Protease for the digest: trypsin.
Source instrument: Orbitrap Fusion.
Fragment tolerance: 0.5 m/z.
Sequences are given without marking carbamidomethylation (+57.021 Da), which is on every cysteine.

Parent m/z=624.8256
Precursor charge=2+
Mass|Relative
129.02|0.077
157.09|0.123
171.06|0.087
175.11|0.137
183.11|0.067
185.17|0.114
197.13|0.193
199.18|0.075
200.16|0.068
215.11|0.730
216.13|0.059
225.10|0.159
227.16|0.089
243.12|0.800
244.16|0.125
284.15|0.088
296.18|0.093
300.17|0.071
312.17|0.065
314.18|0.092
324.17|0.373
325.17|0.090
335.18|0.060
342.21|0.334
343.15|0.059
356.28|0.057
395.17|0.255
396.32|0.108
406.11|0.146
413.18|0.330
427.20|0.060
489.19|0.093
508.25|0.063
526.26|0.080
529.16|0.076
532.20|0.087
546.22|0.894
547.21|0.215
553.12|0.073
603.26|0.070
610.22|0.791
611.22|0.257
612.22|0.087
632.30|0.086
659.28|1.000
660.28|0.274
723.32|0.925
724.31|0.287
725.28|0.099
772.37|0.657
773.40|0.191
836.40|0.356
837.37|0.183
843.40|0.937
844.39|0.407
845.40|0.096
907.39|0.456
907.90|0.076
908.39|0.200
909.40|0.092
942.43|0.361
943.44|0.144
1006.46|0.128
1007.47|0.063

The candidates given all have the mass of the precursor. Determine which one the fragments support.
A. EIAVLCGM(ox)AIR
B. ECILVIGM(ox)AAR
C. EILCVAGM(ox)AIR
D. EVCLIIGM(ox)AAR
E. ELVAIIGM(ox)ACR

Select E (ELVAIIGM(ox)ACR). A count of matched b and y ions gives 8 for A, 1 for B, 4 for C, 1 for D and 14 for E.

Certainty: very high
Annotation:
mz,ion
157.09,y1-H2O+
175.11,y1+
215.11,a2+
225.10,b2-H2O+
243.12,b2+
314.18,a3+
324.17,b3-H2O+
335.18,y2+
342.21,b3+
395.17,b4-H2O+
406.11,y3+
413.18,b4+
508.25,b5-H2O+
526.26,b5+
553.12,y4+
610.22,y5+
611.22,y5+ iso1
723.32,y6+
724.31,y6+ iso1
836.40,y7+
837.37,y7+ iso1
843.40,b8+
844.39,b8+ iso1
907.39,y8+
1006.46,y9+
1007.47,y9+ iso1